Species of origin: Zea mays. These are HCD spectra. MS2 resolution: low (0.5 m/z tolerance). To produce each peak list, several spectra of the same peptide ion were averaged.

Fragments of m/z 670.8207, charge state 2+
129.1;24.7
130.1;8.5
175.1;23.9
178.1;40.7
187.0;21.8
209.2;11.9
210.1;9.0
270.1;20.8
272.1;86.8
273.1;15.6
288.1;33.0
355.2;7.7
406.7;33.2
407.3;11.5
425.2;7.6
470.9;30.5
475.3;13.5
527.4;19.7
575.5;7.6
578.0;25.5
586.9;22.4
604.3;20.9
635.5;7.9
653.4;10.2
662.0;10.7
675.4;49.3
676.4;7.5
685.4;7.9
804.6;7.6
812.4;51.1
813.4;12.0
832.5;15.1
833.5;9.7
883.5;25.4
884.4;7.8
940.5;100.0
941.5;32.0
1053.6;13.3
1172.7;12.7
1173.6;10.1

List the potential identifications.
ADTIGAHAENWR
Reliability: secure

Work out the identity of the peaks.
175.1: y1, 475.3: y3, 604.3: y4, 675.4: y5, 812.4: y6, 406.7: y6 2+, 883.5: y7, 940.5: y8, 470.9: y8 2+, 1053.6: y9, 527.4: y9 2+, 578.0: y10 2+, 635.5: y11 2+, 187.0: b2, 288.1: b3, 270.1: b3-H2O, 662.0: precursor-H2O 2+, 676.4: y5 iso1, 813.4: y6 iso1, 884.4: y7 iso1, 941.5: y8 iso1

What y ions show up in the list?
y1, y3, y4, y5, y6, y7, y8, y9, y10 and y11.

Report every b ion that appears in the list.
b2 and b3.

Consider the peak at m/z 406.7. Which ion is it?
Assignment for m/z 406.7: y6 2+, i.e. the last 6 residues (HAENWR), charge 2+.